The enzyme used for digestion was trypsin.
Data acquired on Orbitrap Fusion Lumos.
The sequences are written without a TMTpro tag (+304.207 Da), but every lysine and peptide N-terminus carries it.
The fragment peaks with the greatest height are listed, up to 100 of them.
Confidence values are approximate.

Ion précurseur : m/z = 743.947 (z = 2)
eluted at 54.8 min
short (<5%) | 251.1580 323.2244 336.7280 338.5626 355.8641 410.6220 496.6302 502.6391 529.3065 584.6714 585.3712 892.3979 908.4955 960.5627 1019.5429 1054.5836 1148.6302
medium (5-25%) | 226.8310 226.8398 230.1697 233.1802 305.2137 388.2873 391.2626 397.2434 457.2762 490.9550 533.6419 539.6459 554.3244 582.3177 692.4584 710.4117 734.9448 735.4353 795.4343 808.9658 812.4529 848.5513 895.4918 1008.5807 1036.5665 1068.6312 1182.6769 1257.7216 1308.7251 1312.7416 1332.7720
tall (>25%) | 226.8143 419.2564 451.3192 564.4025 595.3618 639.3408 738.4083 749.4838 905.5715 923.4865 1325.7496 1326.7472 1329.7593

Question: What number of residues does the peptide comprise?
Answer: Length: 8 residues.

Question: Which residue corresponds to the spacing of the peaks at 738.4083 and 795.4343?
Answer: Gap 57.0260: glycine (G), residue mass 57.0215.

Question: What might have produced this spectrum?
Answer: NYGVGQIK 0.99

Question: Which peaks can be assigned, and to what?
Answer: 451.3192 -> y1, 749.4838 -> y4, 923.4865 -> b6, 419.2564 -> b1, 639.3408 -> b3, 738.4083 -> b4, 905.5715 -> y6, 564.4025 -> y2, 1036.5665 -> b7, 1068.6312 -> y7, 582.3177 -> b2, 710.4117 -> a4, 795.4343 -> b5, 735.4353 -> parent-NH3^2, 305.2137 -> cleaved tag, 554.3244 -> a2, 692.4584 -> y3, 848.5513 -> y5, 391.2626 -> a1, 895.4918 -> a6, 734.9448 -> parent-H2O^2, 1008.5807 -> a7, 1019.5429 -> b7-NH3